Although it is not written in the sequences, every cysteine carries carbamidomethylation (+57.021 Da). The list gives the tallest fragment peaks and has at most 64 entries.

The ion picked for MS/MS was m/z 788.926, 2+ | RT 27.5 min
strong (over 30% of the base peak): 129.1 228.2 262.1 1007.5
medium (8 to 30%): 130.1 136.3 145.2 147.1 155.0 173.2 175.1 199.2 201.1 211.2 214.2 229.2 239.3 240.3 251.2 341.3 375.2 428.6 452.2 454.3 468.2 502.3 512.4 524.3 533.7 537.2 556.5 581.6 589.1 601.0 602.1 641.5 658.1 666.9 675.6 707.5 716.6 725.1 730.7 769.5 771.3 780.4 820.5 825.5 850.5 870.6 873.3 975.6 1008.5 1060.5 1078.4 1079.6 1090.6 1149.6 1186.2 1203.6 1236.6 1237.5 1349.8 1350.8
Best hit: VQLSAAHTKEHLDK, confident, 99%
Theoretical neutral mass: 1575.8369 Da; Intensity explained: 46%; Backbone bonds with an ion: 11 of 13; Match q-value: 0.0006; From protein: 2-amino-3-ketobutyrate coenzyme A ligase (kbl, A0A246GEH1); Residues: 368-381; Measured neutral mass: 1575.837 Da
Marked peaks: [(129.1, "y1-H2O"), (147.1, "y1"), (211.2, "b2-NH3"), (228.2, "b2"), (262.1, "y2"), (341.3, "b3"), (375.2, "y3"), (512.4, "y4"), (641.5, "y5"), (675.6, "y12++"), (707.5, "b7"), (769.5, "y6"), (870.6, "y7"), (1007.5, "y8"), (1008.5, "y8 isotope"), (1060.5, "y9-H2O"), (1149.6, "y10"), (1236.6, "y11"), (1237.5, "y11 isotope"), (1349.8, "y12"), (1350.8, "y12 isotope")]

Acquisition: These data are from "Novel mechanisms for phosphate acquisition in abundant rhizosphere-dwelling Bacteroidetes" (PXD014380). This one is from Flavobacterium sp. 316. The study asks how rhizosphere Flavobacterium acquire phosphorus. The model strain Flavobacterium johnsoniae DSM2064 was grown in triplicate cultures in minimal medium with replete or deplete phosphate, and proteins were analysed by label-free shotgun proteomics. Cultures in Minimal A medium (glucose) with 1.4 mM or 50 µM KH2PO4, harvested mid-exponential (~18 h); tryptic peptides, nanoLC reversed phase C18 (PepMap), Orbitrap Fusion, HCD with ion trap MS2, label-free quantification (MaxQuant). Enzyme: trypsin. Instrument: Orbitrap Fusion ETD. Fragment m/z values are accurate only to about 0.5.